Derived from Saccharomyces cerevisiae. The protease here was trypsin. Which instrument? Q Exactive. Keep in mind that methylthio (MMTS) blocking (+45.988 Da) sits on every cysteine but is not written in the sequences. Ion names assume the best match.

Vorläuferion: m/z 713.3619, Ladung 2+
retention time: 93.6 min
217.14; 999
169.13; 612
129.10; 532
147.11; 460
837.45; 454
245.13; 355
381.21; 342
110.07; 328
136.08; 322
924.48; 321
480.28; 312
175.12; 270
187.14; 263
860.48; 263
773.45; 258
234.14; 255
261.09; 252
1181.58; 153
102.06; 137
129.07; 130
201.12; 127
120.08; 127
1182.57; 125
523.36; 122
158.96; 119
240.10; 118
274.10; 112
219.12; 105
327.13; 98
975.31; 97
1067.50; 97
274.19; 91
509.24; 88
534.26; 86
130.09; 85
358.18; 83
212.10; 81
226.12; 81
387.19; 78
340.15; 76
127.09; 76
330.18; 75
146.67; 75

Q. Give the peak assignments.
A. y1 +K = 147.11 | y2 +S = 234.14 | y3 +F = 381.21 | y4 +V = 480.28 | y7 +PM(+15.99)I = 837.45 | y8 +S = 924.48 | y10 +EQ = 1181.58 | b2 +IM = 245.13 | y1-H2O = 129.10 | y1-NH3 = 130.09 | y7-CH4SO = 773.45 | y8-CH4SO = 860.48 | a2 = 217.14 | internal-ME = 261.09 | internal-PM(+15.99)I = 358.18 | imm. E = 102.06 | imm. F = 120.08

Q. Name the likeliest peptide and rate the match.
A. IMEQSPM(+15.99)IVFSK
Conf.: 99%

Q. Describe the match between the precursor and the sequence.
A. Error +3.4 ppm vs. calculated m/z 713.3595.

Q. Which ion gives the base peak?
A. The ion at m/z 217.14 is a2, corresponding to the first 2 residues (IM), charge 1+, minus CO.

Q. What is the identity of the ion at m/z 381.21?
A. Identity of m/z 381.21: y3 - the last 3 residues (FSK), charge 1+.